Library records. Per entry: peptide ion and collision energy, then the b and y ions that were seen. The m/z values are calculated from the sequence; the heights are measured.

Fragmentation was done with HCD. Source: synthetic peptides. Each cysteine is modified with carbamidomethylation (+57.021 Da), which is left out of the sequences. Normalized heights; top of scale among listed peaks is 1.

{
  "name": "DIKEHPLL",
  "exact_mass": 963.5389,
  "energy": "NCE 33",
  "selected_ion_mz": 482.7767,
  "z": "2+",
  "masses": [833.452,736.435,720.367,623.315,608.340,486.256,479.298,425.263,417.229,368.721,360.687,357.213,342.239,312.161,245.186,229.118,132.102],
  "heights": [0.040,0.520,0.060,1.000,0.090,0.110,0.080,0.160,0.100,0.090,0.150,0.030,0.470,0.090,0.190,0.110,0.090],
  "label": ["b7","y6","b6","b5","y5","b4","y4","y7(2+)","b7(2+)","y6(2+)","b6(2+)","b3","y3","b5(2+)","y2","b2","y1"]
}

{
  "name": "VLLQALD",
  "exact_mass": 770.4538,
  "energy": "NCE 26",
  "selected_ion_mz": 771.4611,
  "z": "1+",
  "masses": [638.424,559.309,525.340,454.302,446.225,326.244,318.166,247.129,213.160],
  "heights": [0.360,0.210,1.000,0.310,0.360,0.260,0.080,0.060,0.520],
  "label": ["b6","y5","b5","b4","y4","b3","y3","y2","b2"]
}

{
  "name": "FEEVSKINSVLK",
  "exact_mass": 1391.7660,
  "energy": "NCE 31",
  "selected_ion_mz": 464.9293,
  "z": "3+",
  "masses": [1034.515,987.620,888.551,801.519,673.424,623.356,592.261,560.340,558.835,517.761,505.229,494.314,446.297,444.779,406.161,401.263,359.265,337.216,277.118,260.197,147.113],
  "heights": [0.020,0.060,0.440,0.140,0.490,0.510,0.010,0.400,0.820,0.010,0.030,0.470,0.140,0.730,0.160,0.210,0.060,0.010,1.000,0.560,0.660],
  "label": ["b9","y9","y8","y7","y6","y11(2+)","b5","y5","y10(2+)","b9(2+)","b4","y9(2+)","y4","y8(2+)","b3","y7(2+)","y3","y6(2+)","b2","y2","y1"]
}

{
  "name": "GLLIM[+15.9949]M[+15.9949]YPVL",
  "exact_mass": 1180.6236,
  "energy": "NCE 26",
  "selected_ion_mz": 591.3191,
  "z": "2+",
  "masses": [1050.536,951.468,898.441,854.415,785.357,691.352,638.322,544.316,491.286,397.281,328.223,284.197,231.170,171.113,132.102],
  "heights": [0.280,0.080,0.020,1.000,0.090,0.130,0.030,0.030,0.090,0.050,0.340,0.250,0.090,0.080,0.290],
  "label": ["b9","b8","y7","b7","y6","b6","y5","b5","y4","b4","y3","b3","y2","b2","y1"]
}

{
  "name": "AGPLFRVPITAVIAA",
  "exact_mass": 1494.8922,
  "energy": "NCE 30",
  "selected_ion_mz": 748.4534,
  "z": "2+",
  "masses": [1335.815,1222.731,1123.662,1052.625,951.577,741.441,668.411,642.372,611.869,562.335,526.816,486.271,476.292,419.750,339.203,274.176,226.119,161.092],
  "heights": [0.030,0.370,0.280,0.050,0.060,0.080,0.020,0.030,0.280,1.000,0.280,0.020,0.060,0.030,0.020,0.070,0.020,0.060],
  "label": ["b13","b12","b11","b10","b9","b7","b13(2+)","b6","b12(2+)","b11(2+)","b10(2+)","b5","b9(2+)","b8(2+)","b4","y3","b3","y2"]
}